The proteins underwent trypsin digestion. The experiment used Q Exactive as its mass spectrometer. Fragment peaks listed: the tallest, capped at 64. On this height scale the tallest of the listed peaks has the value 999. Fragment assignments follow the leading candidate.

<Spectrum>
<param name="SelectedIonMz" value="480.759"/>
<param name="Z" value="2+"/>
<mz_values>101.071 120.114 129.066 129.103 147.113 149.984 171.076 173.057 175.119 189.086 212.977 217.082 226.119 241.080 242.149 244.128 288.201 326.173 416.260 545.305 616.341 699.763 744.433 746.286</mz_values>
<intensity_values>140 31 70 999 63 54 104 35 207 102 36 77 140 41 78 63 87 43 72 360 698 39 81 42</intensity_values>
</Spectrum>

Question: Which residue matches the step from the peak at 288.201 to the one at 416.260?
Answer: Between the peaks lies a gap of 128.059, matching glutamine (Q), for which the residue mass is 128.059.

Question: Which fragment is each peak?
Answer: {"175.119": "y1+ +R", "288.201": "y2+ +L", "416.260": "y3+ +Q", "545.305": "y4+ +E", "616.341": "y5+ +A", "744.433": "y6+ +K", "217.082": "b2+ +TD", "189.086": "a2+", "242.149": "internal-QL", "244.128": "internal-DK", "101.071": "immonium Q"}

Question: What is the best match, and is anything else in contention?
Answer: TDKAEQLR, 0.99

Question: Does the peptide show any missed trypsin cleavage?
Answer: Missed cleavage count: 1; located after K3.

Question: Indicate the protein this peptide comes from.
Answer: S-adenosylmethionine synthase (metK, P54419), residues 387 to 394.

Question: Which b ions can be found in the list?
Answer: b2.